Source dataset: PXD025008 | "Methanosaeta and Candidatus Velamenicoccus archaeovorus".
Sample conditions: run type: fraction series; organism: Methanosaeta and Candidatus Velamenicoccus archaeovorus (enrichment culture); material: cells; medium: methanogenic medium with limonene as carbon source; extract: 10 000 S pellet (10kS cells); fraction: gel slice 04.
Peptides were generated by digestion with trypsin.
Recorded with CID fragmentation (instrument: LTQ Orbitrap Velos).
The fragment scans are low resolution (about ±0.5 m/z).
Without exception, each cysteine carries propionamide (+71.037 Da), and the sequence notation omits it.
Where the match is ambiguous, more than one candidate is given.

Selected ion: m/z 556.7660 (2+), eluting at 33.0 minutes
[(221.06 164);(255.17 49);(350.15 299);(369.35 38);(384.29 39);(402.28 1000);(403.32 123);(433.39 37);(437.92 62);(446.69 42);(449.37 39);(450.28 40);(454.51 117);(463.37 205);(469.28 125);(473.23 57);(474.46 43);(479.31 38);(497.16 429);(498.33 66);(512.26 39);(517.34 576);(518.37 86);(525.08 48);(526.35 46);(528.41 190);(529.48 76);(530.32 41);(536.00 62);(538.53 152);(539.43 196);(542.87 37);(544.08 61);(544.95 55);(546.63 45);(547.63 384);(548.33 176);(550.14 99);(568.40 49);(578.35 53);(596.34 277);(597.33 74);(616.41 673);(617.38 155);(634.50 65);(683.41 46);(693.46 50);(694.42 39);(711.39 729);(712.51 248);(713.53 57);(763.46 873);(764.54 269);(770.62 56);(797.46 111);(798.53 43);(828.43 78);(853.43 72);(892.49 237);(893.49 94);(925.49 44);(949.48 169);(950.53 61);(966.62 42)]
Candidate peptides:
* YGEFVDPGTK 0.99
Modifications: none; Calculated monoisotopic mass: 1111.5186 Da; Precursor mass error: -1.0 ppm; Matched intensity: 72%; Cleavages seen: 6 of 9; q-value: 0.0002
Annotation:
402.28 y4
763.46 y7
711.39 b6
616.41 y6
517.34 y5
497.16 b4
547.63 precursor-18^2
350.15 b3
596.34 b5
764.54 y7 M+1
712.51 b6 M+1
892.49 y8
949.48 y9
221.06 b2
617.38 y6 M+1
469.28 a4
403.32 y4 M+1
893.49 y8 M+1
518.37 y5 M+1
597.33 b5 M+1
498.33 b4 M+1
950.53 y9 M+1
578.35 b5-18
384.29 y4-18
479.31 b4-18